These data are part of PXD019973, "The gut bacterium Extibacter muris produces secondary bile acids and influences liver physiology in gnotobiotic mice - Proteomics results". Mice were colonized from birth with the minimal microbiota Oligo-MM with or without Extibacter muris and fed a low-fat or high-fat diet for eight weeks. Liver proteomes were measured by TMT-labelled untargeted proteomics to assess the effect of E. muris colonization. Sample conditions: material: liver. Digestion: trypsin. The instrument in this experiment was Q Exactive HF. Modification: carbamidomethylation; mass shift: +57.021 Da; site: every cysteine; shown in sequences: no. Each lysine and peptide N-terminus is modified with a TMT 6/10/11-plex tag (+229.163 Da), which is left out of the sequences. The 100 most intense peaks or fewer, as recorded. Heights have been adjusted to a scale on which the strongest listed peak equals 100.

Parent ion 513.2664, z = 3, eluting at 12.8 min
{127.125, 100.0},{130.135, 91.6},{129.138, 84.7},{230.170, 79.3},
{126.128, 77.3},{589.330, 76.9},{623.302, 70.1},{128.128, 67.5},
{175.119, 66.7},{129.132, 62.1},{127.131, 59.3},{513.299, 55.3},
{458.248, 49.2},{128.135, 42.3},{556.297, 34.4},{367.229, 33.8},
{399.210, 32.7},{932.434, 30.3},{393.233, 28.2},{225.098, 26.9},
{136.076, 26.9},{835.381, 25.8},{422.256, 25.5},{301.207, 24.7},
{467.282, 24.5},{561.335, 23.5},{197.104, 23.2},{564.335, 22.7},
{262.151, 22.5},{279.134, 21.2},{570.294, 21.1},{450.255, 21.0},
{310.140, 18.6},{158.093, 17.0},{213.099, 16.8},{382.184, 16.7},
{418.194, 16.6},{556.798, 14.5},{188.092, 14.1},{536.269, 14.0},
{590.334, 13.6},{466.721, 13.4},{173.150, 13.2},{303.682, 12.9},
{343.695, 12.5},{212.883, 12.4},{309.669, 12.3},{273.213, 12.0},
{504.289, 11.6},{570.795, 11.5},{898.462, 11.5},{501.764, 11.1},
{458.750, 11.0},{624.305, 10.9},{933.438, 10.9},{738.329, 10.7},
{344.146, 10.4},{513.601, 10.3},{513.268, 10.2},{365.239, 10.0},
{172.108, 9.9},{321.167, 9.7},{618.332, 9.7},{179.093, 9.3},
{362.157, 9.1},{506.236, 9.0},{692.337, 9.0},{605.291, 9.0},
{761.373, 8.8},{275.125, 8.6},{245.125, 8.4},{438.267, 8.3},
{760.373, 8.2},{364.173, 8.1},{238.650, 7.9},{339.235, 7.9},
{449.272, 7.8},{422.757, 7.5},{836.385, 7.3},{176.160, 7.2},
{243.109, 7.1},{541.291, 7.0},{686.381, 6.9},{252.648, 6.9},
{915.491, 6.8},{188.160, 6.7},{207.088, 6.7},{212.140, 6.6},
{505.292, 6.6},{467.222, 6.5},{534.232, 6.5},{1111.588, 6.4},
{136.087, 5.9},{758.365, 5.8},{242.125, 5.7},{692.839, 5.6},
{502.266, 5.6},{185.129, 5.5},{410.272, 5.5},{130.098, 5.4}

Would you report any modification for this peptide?
No reportable modification.

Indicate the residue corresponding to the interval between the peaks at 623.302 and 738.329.
They sit 115.027 apart, and that matches aspartate (D) (residue mass 115.027).

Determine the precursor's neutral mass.
1536.777 Da, the result of (m/z minus 1.00728) times 3.

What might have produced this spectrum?
YGRPPDSHHSR
Assignment confidence: almost certain

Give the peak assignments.
126.128: reporter | 127.125: reporter | 127.131: reporter | 128.128: reporter | 128.135: reporter | 129.132: reporter | 129.138: reporter | 130.135: reporter | 136.076: immonium Y | 158.093: y1-17 | 175.119: y1 | 197.104: internal-SH-28 | 207.088: internal-SH-18 | 225.098: internal-SH | 230.170: cleaved tag | 245.125: y2-17 | 262.151: y2 | 275.125: internal-HH | 303.682: b3(2+) | 310.140: internal-PPD | 343.695: b4-17(2+) | 344.146: internal-SHH-18 | 362.157: internal-SHH | 365.239: a1 | 382.184: y3-17 | 393.233: b1 | 399.210: y3 | 418.194: y7(2+) | 422.256: a2 | 450.255: b2 | 458.248: b6(2+) | 458.750: b6(2+) M+1 | 466.721: y8(2+) | 467.222: y8(2+) M+1 | 501.764: b7(2+) | 502.266: b7(2+) M+1 | 513.268: precursor(3+) | 513.601: precursor(3+) M+1 | 534.232: internal-PPDSH | 536.269: y4 | 570.294: b8(2+) | 570.795: b8(2+) M+1 | 589.330: b3-17 | 590.334: b3-17 M+1 | 605.291: y5-18 | 623.302: y5 | 624.305: y5 M+1 | 686.381: b4-17 | 738.329: y6 | 835.381: y7 | 836.385: y7 M+1 | 898.462: b6-17 | 915.491: b6 | 932.434: y8 | 933.438: y8 M+1

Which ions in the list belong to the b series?
b1, b2, b3, b6, b7 and b8.

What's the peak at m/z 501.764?
m/z 501.764, ion b7(2+), the first 7 residues (YGRPPDS), charge 2+.